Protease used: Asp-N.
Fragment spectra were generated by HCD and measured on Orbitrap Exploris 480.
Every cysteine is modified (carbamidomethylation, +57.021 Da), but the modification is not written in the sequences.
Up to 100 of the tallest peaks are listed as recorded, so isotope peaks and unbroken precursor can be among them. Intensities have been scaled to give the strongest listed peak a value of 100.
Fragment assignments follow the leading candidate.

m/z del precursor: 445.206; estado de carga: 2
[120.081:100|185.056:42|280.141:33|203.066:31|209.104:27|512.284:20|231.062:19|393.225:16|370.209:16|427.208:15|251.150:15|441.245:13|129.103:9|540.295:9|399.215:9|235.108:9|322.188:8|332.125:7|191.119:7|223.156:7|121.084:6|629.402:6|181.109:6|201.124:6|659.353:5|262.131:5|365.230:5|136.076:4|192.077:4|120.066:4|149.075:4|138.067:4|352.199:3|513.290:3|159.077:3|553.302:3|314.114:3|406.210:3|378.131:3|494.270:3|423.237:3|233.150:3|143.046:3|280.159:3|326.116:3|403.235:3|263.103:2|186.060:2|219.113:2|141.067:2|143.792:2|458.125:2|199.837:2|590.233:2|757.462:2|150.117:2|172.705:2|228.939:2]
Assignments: y1 at 120.066, imm F at 120.081, imm F isotope at 121.084, int. AH-CO at 181.109, int. FA-CO at 191.119, a2 at 203.066, int. AH at 209.104, int. FA at 219.113, int. HL-CO at 223.156, b2 at 231.062, y2 at 233.150, int. DF-CO at 235.108, int. HL at 251.150, int. DF at 263.103, int. AAH at 280.141, int. AHL at 322.188, y3-H2O at 352.199, y3 at 370.209, b3 at 378.131, int. AAHL at 393.225, y4-H2O at 423.237, int. FAAH at 427.208, y4 at 441.245, y5-H2O at 494.270, y5 at 512.284, y5 isotope at 513.290, y6 at 659.353
Peptide: DDFAAHLT - confident
Chemical formula: C39H56N10O14
Explained intensity: 71%
Bond coverage: 6 of 7
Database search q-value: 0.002
Termini: one end was not made by the enzyme
Order taken from the database: none